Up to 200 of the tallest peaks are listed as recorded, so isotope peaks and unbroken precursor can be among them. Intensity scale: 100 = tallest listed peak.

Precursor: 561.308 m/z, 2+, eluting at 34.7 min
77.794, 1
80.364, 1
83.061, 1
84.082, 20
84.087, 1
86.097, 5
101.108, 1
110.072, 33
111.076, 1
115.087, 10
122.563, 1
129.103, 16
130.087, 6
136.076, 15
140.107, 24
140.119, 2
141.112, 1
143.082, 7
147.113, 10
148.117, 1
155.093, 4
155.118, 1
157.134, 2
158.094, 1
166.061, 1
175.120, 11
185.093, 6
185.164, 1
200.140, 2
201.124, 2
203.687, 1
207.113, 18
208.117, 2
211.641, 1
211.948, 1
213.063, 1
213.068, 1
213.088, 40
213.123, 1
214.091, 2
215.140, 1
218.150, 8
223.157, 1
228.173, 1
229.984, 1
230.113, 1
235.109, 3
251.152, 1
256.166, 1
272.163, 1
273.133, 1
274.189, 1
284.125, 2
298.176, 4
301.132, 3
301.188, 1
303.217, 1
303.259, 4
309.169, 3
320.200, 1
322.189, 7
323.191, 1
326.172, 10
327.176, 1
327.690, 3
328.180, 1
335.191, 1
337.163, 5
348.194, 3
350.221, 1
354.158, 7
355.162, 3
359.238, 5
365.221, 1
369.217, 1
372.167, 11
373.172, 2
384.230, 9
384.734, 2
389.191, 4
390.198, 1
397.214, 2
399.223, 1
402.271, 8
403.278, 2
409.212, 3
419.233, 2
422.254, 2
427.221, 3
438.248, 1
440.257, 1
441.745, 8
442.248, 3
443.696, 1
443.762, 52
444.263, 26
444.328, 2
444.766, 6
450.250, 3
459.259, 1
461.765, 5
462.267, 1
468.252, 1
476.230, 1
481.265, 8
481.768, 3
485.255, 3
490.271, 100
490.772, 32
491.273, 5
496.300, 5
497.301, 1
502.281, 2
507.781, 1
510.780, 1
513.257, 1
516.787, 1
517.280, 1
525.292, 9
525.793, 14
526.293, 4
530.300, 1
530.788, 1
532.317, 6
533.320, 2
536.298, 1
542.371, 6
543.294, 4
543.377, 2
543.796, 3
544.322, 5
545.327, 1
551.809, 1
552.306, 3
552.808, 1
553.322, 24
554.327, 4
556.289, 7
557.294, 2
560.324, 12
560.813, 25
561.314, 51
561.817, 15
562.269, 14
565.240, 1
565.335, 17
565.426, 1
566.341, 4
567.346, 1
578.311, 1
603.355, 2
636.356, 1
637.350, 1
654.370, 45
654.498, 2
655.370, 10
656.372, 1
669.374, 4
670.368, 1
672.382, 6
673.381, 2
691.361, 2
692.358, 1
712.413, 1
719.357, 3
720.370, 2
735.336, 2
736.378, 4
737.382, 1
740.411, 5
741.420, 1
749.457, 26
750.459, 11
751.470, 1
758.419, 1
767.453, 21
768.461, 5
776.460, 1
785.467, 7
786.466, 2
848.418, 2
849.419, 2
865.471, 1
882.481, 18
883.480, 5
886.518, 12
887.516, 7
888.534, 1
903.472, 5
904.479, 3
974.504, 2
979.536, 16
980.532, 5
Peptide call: AAPDITGHK[+56.0262]R
P(correct): 90%
Also possible: none in contention
Chemical formula: C48H80N16O15
Calculated mass: 1120.5989 Da
Matched intensity: 44%
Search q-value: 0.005
Protein: Neuroplastin (NPTN, Q9Y639)
Observed mass: 1120.601 Da
Residues the ladder does not order: none
Assigned peaks: 86.097: imm L/I, 110.072: imm H, 111.076: imm H M+1, 115.087: a2, 143.082: b2, 158.094: y1-NH3, 175.120: y1, 185.093: int PD-CO, 213.088: int PD, 214.091: int PD M+1, 215.140: int IT, 272.163: int ITG, 284.125: int APD, 322.189: int HK[+56.0262], 323.191: int HK[+56.0262] M+1, 326.172: int PDI, 327.176: int PDI M+1, 327.690: y5++, 359.238: y2, 384.230: y6++, 384.734: y6++ M+1, 427.221: int PDIT, 441.745: y7++, 442.248: y7++ M+1, 481.265: y8-H2O++, 481.768: y8-H2O++ M+1, 490.271: y8++, 490.772: y8++ M+1, 491.273: y8++ M+2, 496.300: y3, 497.301: y3 M+1, 516.787: y9-H2O++, 517.280: y9-NH3++, 525.793: y9++, 526.293: y9++ M+1, 536.298: y4-NH3, 552.306: prec-H2O++, 552.808: prec-H2O++ M+1, 553.322: y4, 554.327: y4 M+1, 636.356: y5-H2O, 637.350: y5-NH3, 654.370: y5, 655.370: y5 M+1, 656.372: y5 M+2, 767.453: y6, 768.461: y6 M+1, 882.481: y7, 883.480: y7 M+1, 979.536: y8, 980.532: y8 M+1

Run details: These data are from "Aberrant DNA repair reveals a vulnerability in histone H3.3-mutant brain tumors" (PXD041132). Sample from Homo sapiens. The sample was digested using trypsin. These are HCD spectra acquired on Q Exactive HF.